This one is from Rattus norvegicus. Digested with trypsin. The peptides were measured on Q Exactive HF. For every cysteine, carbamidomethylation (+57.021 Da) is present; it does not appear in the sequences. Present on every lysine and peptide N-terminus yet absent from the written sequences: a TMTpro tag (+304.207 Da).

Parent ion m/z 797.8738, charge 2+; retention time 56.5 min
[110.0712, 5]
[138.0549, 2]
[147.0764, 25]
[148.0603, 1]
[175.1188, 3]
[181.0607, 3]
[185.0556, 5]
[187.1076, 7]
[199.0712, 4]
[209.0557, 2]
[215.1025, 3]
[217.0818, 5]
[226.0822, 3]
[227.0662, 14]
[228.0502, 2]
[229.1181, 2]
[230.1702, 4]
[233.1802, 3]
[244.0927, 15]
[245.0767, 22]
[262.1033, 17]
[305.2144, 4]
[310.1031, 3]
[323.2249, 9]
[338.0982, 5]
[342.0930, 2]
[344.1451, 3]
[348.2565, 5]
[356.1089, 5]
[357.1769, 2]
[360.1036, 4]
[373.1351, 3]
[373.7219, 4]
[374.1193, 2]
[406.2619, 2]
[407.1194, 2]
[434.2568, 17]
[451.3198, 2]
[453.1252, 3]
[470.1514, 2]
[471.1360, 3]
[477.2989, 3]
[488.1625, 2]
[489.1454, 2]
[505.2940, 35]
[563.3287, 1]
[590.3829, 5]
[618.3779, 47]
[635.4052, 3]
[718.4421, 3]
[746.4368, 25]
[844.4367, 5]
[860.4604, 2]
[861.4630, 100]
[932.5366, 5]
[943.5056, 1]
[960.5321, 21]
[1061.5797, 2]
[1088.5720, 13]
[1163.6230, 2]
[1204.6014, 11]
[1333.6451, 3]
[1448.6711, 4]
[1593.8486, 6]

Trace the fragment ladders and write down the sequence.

From precursor m/z 797.8738 and charge 2+, the neutral mass comes to 1593.733 Da.

Reading the b ions from the N-terminus, with a proton (1.007) as the start:
b1 434.2568: +433.2495 = E with the terminal +304.21
b2 505.2940: +71.0372 = A
b3 618.3779: +113.0839 = L/I
b4 746.4368: +128.0589 = Q
b5 861.4630: +115.0262 = D
b6 960.5321: +99.0691 = V
b8 1204.6014: +244.0693 = a mass that would fit D + E, or M(+15.99) + P
b9 1333.6451: +129.0437 = E
b10 1448.6711: +115.0260 = tentatively D
MH+ less water exceeds the last b ion by 128.06, corresponding to Q

From these steps alone: EALQDV<244.0693>E<115.0260>Q. I and L are not distinguished.

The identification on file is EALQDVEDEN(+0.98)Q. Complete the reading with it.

ED accounts for the 244.0693 gap (calc. 244.070).
N(+0.98) accounts for the 115.0260 gap (calc. 115.027).
Its calculated mass is 1593.733 Da, and the precursor gives 1593.733.

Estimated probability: 0.98
What each peak is:
147.0764 y1
187.1076 internal DV-CO
215.1025 internal DV
229.1181 internal VE
244.0927 y2-H2O
245.0767 y2-NH3
262.1033 y2
305.2144 cleaved tag
342.0930 internal DEN(+0.98)-H2O
344.1451 internal DVE
357.1769 internal LQD
360.1036 internal DEN(+0.98)
373.1351 y3-H2O
374.1193 y3-NH3
406.2619 a1
434.2568 b1
477.2989 a2
488.1625 y4-H2O
489.1454 y4-NH3
505.2940 b2
590.3829 a3
618.3779 b3
718.4421 a4
746.4368 b4
844.4367 b5-NH3
861.4630 b5
932.5366 a6
943.5056 b6-NH3
960.5321 b6
1204.6014 b8
1333.6451 b9
1448.6711 b10